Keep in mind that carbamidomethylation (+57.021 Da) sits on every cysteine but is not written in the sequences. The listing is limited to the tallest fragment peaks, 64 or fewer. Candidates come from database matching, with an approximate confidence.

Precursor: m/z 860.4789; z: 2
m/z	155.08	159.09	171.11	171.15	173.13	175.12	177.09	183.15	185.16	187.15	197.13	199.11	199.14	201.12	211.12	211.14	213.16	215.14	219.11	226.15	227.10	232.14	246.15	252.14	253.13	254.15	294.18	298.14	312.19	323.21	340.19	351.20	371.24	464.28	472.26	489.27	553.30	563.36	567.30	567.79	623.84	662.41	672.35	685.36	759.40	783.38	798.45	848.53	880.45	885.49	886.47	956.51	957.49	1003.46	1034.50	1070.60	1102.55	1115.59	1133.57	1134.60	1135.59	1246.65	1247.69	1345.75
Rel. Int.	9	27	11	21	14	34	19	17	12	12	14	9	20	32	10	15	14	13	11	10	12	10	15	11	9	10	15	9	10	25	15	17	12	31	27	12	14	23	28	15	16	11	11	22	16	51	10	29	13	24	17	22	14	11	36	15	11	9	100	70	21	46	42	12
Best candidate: LPELSDQPPGVIVVVTG
Reliability: very high
PTMs: none; Error: -1.3 ppm; Explained intensity: 32%; Backbone bonds with an ion: 9 of 16; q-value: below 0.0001; From protein: Vesiculogenesis and immune response regulator (virR, P96277); Location: 148-164; Observed mass: 1718.943 Da; Order not shown by the fragments: L1-P2, L4-Q7, P9-G10, T16-G17
Annotation:
- 177.09: y2
- 211.14: b2
- 340.19: b3
- 783.38: b7
- 880.45: b8
- 1034.50: b10
- 1133.57: b11
- 1246.65: b12
- 1345.75: b13
- 1115.59: b11-H2O
- 183.15: a2
- 312.19: a3
- 254.15: int. PGV
- 351.20: int. PPGV
- 464.28: int. PPGVI

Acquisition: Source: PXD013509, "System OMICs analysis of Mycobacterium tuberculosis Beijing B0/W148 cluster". The biological source of the sample is Mycobacterium tuberculosis. Sample details: material: cells; medium: Middlebrook 7H9 with OADC; extract: whole-cell lysate, in-gel trypsin digest. Digestion protease: trypsin. Acquisition instrument: Q Exactive.